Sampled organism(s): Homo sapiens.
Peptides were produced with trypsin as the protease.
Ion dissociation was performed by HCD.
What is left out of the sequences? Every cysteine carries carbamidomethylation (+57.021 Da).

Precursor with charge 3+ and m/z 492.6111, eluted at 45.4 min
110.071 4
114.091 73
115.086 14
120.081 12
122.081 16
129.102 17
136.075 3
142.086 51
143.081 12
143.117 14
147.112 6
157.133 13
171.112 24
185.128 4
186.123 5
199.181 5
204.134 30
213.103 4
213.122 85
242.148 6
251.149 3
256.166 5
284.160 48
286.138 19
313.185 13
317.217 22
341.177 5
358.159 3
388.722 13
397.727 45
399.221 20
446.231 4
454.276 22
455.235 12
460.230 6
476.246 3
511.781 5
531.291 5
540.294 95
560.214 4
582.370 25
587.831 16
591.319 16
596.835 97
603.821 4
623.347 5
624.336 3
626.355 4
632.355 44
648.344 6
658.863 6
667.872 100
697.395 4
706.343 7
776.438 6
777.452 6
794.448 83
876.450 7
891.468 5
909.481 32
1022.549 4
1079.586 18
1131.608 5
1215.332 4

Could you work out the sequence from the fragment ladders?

Precursor m/z 492.6111 at 3+ works out to 1474.811 Da neutral mass.

y series, C-terminal end first, starting from the mass of water plus a proton (19.018):
y1 147.112: +128.094 = K
y2 204.134: +57.022 = G
y3 317.217: +113.083 = L/I
y4 454.276: +137.059 = H
y5 582.370: +128.094 = K
y6 697.395: +115.025 = D
y7 794.448: +97.053 = P
y8 909.481: +115.033 = D
y10 1079.586: +170.105 = a gap that fits A + V, or G + L/I (order open)
From the end of the y ladder to the whole peptide (MH+): 396.23 = residues not identified by this step

b series, read from the N-terminus, beginning at a proton (1.007):
b1 142.086: +141.079 = V with the terminal +42.01
b2 213.122: +71.036 = A
b3 284.160: +71.038 = A
b? 1022.549: +738.389 = residues not identified by this step

From b 284.160, y 1079.586 and the neutral mass: 113.08 = L/I

So far the sequence reads (ac)-VAAL{170.105}DPDKHLGK, with masses in place of the unread parts. Each L may be isoleucine.

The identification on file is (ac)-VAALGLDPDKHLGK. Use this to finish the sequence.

170.105: GL, 170.106 by calculation
Whole peptide: calculated 1474.814 Da, measured 1474.811.

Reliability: 0.99
Peak assignments: Imm-H (110.071), a1 (114.091), int. AA-28 (115.086), y1-18 (129.102), b1 (142.086), int. AA (143.081), int. LG-28 (143.117), y1 (147.112), int. LG (171.112), a2 (185.128), y2-18 (186.123), y2 (204.134), b2 (213.122), int. ALG (242.148), int. HL (251.149), a3 (256.166), b3 (284.160), int. GLD (286.138), int. AALG (313.185), y3 (317.217), y7-18^2 (388.722), y7^2 (397.727), int. LGLD (399.221), y4 (454.276), b10^2 (511.781), y10-18^2 (531.291), y10^2 (540.294), y5 (582.370), y11-18^2 (587.831), int. PDKHL (591.319), y11^2 (596.835), y12-18^2 (623.347), y12^2 (632.355), int. PDKHLG (648.344), y13-18^2 (658.863), y13^2 (667.872), y6 (697.395), y7-18 (776.438), y7 (794.448), b9-18 (876.450), y8-18 (891.468), y8 (909.481), b10 (1022.549), y10 (1079.586)